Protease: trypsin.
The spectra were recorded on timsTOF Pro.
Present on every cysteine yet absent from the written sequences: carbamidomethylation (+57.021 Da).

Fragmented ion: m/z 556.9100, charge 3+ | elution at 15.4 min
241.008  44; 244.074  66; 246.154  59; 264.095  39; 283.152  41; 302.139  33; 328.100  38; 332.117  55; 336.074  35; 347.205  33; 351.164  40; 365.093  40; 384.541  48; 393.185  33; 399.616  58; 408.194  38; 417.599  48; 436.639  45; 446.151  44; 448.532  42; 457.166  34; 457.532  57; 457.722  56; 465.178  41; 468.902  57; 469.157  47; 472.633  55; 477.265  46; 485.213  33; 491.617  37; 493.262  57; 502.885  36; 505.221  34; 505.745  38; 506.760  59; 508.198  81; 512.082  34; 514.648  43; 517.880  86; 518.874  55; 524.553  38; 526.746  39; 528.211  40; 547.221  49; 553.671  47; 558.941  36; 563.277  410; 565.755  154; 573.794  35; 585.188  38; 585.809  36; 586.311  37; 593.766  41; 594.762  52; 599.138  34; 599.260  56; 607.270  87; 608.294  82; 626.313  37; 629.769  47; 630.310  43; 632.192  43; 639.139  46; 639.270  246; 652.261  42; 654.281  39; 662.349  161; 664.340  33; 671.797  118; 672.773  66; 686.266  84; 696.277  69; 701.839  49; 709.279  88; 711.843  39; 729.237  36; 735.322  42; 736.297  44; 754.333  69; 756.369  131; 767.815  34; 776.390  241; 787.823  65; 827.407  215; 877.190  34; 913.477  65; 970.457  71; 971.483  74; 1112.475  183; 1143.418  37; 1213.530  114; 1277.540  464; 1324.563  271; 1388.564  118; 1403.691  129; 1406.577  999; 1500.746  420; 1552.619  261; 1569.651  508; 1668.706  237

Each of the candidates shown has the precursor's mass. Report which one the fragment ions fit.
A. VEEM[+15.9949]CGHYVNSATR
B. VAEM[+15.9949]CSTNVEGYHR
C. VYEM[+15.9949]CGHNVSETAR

C
Series b and y, matched ions: 2 for A, 1 for B and 11 for C.

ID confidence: 0.99
Interpreted peaks: 246.154 -> y2 +AR | 347.205 -> y3 +T | 563.277 -> y5 +SE | 662.349 -> y6 +V | 776.390 -> y7 +N | 970.457 -> y9 +GH | 565.755 -> y10++ +C | 1277.540 -> y11 +M[+15.9949] | 639.270 -> y11++ | 1406.577 -> y12 +E | 1569.651 -> y13 +Y | 1112.475 -> y10-H2O | 1213.530 -> y11-CH4SO | 607.270 -> y11-CH4SO++ | 1388.564 -> y12-H2O | 1552.619 -> y13-NH3 | 1668.706 -> parent | 365.093 -> internal M[+15.9949]CG